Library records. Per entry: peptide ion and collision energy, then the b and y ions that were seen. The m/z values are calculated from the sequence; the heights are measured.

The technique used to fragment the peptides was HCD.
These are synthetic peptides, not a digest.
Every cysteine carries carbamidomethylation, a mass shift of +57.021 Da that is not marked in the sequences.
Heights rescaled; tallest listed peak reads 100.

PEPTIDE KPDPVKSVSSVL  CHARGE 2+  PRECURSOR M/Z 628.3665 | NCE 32
132.102 17 y1
226.155 53 b2
231.170 34 y2
318.202 4 y3
341.182 100 b3
376.719 6 b7(2+)
405.234 5 y4
426.253 13 b8(2+)
458.279 2 y9(2+)
469.769 21 b9(2+)
513.285 51 b10(2+)
537.303 51 b5
562.819 72 b11(2+)
564.319 8 y11(2+)
591.335 3 y6
665.398 32 b6
719.430 16 y7
752.430 16 b7
851.499 38 b8
915.551 54 y9
938.531 30 b9
1025.563 37 b10
1030.578 16 y10
1124.631 11 b11
1127.631 26 y11

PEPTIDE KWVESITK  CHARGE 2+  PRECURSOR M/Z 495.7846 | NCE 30
147.113 27 y1
248.160 36 y2
315.182 6 b2
361.245 6 y3
414.250 3 b3
448.277 21 y4
543.293 3 b4
577.319 26 y5
630.325 6 b5
676.388 85 y6
743.409 9 b6
844.456 9 b7
862.467 100 y7

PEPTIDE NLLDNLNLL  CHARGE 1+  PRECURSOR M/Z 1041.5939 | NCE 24
228.134 6 b2
341.218 6 b3
359.229 2 y3
456.245 8 b4
570.288 32 b5
586.356 8 y5
683.372 66 b6
701.383 8 y6
797.415 34 b7
814.467 12 y7
910.499 100 b8
927.551 2 y8

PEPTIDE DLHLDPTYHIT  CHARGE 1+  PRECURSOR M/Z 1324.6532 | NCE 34
233.150 1 y2
366.177 100 b3
370.208 30 y3
479.261 32 b4
533.272 9 y4
594.288 99 b5
634.320 3 y5
691.341 5 b6
731.372 66 y6
792.389 10 b7
846.399 12 y7
955.452 18 b8
959.483 6 y8
1092.511 37 b9
1096.542 6 y9
1205.595 14 b10
1209.626 3 y10

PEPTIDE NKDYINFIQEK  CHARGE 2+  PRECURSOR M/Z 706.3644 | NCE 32
147.113 34 y1
243.145 61 b2
276.155 41 y2
358.172 78 b3
404.214 65 y3
448.219 2 b7(2+)
504.761 1 b8(2+)
517.298 52 y4
521.235 26 b4
633.312 3 b10(2+)
634.320 20 b5
649.343 32 y10(2+)
664.366 35 y5
748.362 9 b6
778.409 81 y6
891.493 53 y7
895.431 16 b7
1008.515 8 b8
1054.557 66 y8
1136.573 4 b9
1169.584 100 y9
1265.616 2 b10

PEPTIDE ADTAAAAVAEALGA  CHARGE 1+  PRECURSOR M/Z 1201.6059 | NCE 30
430.193 41 b5
501.230 70 b6
572.267 100 b7
671.336 79 b8
742.373 32 b9
871.416 26 b10
942.453 21 b11

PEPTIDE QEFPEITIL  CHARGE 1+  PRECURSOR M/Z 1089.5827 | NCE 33
245.186 12 y2
258.108 89 b2
405.177 100 b3
631.272 17 b5
685.413 22 y6
744.356 18 b6
832.482 6 y7
845.404 10 b7

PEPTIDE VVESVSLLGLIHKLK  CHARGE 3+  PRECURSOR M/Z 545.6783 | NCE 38
147.113 23 y1
199.144 81 b2
260.197 23 y2
263.179 2 y4(2+)
319.721 2 y5(2+)
328.187 6 b3
388.292 28 y3
404.774 7 y7(2+)
415.219 5 b4
461.316 15 y8(2+)
517.858 6 y9(2+)
525.351 63 y4
561.374 18 y10(2+)
610.908 8 y11(2+)
638.435 31 y5
654.424 7 y12(2+)
718.945 12 y13(2+)
751.519 14 y6
768.480 3 y14(2+)
808.540 100 y7
921.624 70 y8
1034.708 20 y9
1121.740 44 y10
1220.809 5 y11
1307.841 5 y12

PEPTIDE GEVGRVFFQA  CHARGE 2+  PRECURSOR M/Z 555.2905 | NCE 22
187.071 31 b2
218.114 34 y2
286.140 11 b3
343.161 1 b4
365.182 23 y3
373.203 3 b7(2+)
446.737 27 b8(2+)
462.259 20 y8(2+)
499.262 9 b5
510.767 100 b9(2+)
512.250 6 y4
598.331 20 b6
611.319 2 y5
745.399 56 b7
767.420 2 y6
824.441 24 y7
892.468 60 b8
923.510 16 y8
1020.526 3 b9

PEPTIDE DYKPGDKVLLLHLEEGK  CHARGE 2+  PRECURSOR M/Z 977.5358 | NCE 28
333.177 8 y3
407.193 8 b3
462.219 17 y4
575.304 17 y5
676.294 17 b6
712.362 33 y6
774.443 100 y14(2+)
811.451 8 b14(2+)
825.446 25 y7
838.491 50 y15(2+)
875.972 33 b15(2+)
903.457 8 b8
904.483 17 b16(2+)
920.022 58 y16(2+)
938.531 17 y8
1051.615 17 y9
1150.683 8 y10
1242.709 8 b11
1278.778 8 y11
1547.879 25 y14

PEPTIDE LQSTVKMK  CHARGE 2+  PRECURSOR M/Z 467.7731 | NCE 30
147.113 25 y1
242.150 33 b2
278.153 8 y2
329.182 2 b3
406.248 12 y3
411.231 10 y7(2+)
505.317 6 y4
606.364 9 y5
693.396 100 y6
788.433 2 b7
821.455 16 y7